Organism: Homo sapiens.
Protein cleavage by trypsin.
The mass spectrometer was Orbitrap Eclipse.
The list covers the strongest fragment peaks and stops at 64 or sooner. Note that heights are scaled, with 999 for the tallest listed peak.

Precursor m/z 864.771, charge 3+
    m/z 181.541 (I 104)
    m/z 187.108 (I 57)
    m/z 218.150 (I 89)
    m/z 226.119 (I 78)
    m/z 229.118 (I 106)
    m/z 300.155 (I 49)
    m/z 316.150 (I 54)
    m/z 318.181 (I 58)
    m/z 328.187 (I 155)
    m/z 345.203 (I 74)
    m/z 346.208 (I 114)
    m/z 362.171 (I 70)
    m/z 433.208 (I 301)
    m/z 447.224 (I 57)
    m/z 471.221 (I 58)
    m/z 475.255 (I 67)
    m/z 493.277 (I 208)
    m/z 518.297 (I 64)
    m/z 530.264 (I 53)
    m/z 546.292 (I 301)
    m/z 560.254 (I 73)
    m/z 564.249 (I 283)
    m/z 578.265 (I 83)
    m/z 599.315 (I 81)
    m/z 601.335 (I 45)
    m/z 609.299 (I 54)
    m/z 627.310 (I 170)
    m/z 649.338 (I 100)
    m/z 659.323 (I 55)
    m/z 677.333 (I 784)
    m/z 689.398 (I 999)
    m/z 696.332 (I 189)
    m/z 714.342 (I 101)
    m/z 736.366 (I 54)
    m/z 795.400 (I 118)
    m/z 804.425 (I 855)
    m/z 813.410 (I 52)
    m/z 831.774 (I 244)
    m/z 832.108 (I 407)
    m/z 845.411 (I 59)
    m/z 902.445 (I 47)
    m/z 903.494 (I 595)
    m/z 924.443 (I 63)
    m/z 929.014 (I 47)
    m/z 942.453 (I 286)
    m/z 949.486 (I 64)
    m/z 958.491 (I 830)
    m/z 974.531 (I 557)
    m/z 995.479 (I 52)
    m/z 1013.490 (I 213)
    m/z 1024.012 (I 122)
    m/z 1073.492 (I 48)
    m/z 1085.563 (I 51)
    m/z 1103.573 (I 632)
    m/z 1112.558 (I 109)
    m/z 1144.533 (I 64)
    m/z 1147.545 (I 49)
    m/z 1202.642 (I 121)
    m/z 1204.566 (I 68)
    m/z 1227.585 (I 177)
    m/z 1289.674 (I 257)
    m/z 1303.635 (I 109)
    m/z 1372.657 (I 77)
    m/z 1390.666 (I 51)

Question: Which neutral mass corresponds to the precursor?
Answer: Result 2591.291 Da; calc: (m/z − 1.00728) × 3.

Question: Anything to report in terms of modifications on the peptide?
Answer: No, none to report.

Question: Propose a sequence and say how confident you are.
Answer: IDVFAMPQSGTGVSVEAVDPVFQAK, firm, 99%

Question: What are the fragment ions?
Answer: int VS (187.108); y(2)+ (218.150); int PQ (226.119); b(2)+ (229.118); int VEA (300.155); int SVE (316.150); int VFA (318.181); b(3)+ (328.187); y(6)++ (345.203); y(3)+ (346.208); int DVF (362.171); int DVFA (433.208); int PQSGT (471.221); b(4)+ (475.255); y(4)+ (493.277); a(5)+ (518.297); b(5)+ (546.292); a(6)+ (649.338); b(6)-H2O+ (659.323); b(6)+ (677.333); y(6)+ (689.398); y(7)+ (804.425); b(8)+ (902.445); y(8)+ (903.494); y(19)-H2O++ (949.486); y(19)++ (958.491); y(9)+ (974.531); y(20)++ (1024.012); y(10)-H2O+ (1085.563); y(10)+ (1103.573); b(11)+ (1147.545); y(11)+ (1202.642); b(12)+ (1204.566); y(12)+ (1289.674); b(13)+ (1303.635); b(14)-H2O+ (1372.657); b(14)+ (1390.666)

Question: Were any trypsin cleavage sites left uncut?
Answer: No, none.

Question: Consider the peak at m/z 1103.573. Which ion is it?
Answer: m/z 1103.573 is assigned as y(10)+, that is, the last 10 residues (EAVDPVFQAK), charge 1+.